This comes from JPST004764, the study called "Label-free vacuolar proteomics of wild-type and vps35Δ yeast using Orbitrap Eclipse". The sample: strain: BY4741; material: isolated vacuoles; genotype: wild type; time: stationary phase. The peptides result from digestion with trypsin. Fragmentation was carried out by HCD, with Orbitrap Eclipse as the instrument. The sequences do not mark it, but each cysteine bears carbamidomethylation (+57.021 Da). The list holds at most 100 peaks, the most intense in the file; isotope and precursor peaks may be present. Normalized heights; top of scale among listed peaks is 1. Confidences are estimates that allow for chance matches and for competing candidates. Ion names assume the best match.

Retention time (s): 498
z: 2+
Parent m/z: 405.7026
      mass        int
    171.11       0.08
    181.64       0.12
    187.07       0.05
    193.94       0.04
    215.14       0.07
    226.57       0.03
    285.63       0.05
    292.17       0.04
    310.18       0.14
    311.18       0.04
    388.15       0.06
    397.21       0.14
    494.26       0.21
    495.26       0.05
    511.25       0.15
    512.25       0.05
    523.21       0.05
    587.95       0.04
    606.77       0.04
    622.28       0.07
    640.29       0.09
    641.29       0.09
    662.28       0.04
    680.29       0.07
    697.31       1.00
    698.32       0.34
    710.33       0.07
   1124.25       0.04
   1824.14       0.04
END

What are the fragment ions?
- 310.18: y2 +YK
- 397.21: y3 +S
- 511.25: y4 +N
- 640.29: y5 +E
- 697.31: y6 +G
- 171.11: b2 +LG
- 292.17: y2-H2O
- 622.28: y5-H2O
- 680.29: y6-NH3
- 187.07: internal GE
- 388.15: internal GENS
- 311.18: y2 isotope
- 512.25: y4 isotope
- 698.32: y6 isotope

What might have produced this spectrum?
LGENSYK, probability 99%

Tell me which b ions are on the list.
b2.

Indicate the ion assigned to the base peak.
The signal at m/z 697.31 is annotated y6: the last 6 residues (GENSYK), charge 1+.